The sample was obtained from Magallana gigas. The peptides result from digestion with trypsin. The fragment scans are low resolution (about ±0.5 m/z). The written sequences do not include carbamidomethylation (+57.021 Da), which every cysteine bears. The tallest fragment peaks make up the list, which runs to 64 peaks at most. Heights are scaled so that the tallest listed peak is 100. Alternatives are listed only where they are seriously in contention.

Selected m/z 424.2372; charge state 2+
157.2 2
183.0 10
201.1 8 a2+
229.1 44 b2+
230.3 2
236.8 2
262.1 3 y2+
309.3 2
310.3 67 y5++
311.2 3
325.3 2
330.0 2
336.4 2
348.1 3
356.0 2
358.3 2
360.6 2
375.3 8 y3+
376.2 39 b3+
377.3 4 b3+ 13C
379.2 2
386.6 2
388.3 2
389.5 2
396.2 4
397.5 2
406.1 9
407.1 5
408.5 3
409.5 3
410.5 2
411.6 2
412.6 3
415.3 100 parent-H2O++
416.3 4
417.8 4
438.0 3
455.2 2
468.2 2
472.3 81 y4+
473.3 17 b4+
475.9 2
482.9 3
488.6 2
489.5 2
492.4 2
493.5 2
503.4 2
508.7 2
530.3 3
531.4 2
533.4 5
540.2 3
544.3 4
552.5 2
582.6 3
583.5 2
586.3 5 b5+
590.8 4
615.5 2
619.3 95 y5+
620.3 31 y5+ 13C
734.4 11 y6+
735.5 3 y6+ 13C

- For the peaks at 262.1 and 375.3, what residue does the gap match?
  A gap of 113.2 fits leucine or isoleucine (L/I), residue mass 113.1.

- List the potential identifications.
  #1 LDFPLSR (prob. 99%)